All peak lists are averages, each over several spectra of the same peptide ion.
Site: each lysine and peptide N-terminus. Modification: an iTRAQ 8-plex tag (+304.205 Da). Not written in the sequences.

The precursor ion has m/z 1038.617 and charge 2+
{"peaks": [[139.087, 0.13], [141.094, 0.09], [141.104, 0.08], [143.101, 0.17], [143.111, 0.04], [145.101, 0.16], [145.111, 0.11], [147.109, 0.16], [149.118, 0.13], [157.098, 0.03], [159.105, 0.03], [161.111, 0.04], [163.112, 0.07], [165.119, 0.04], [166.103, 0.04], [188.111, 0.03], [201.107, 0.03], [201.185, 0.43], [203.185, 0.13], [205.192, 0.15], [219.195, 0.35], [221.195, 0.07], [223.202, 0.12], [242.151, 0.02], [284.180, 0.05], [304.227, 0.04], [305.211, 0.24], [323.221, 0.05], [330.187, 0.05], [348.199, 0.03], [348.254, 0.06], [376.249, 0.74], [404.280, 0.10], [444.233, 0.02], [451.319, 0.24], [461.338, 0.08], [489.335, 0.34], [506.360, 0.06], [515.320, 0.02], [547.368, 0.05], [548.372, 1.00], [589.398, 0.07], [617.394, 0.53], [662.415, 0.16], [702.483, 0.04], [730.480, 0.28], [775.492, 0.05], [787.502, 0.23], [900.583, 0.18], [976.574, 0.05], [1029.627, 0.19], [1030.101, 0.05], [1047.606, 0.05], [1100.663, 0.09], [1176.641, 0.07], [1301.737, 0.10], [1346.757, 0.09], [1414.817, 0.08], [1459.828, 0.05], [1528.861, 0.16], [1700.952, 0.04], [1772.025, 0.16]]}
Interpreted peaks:
internal LQ	242.15
cleaved tag	305.21
a1	348.25
b1	376.25
y1	451.32
a2	461.34
b2	489.34
y2	548.37
a3	589.40
b3	617.39
y3	662.42
a4	702.48
b4	730.48
y4	775.49
b5	787.50
b6	900.58
y6	976.57
b7	1029.63
prec-NH3^2	1030.10
y7	1047.61
b8	1100.66
y8	1176.64
b10	1301.74
y10	1346.76
b11	1414.82
y11	1459.83
b12	1528.86
Sequence: ALQLGIEASNINPK
Assignment confidence: 99%
Lower-ranked matches: none close
Molecular formula: C78[13C]14H158N24[15N]2O27
Calculated monoisotopic mass: 2075.2200 Da
Matched intensity: 61%
Protein match: Xaa-Pro dipeptidase (pepQ, P21165)
Protein positions: 136-149
Organism: Escherichia coli

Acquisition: The sample derives from Escherichia coli. MS/MS fragmentation: HCD.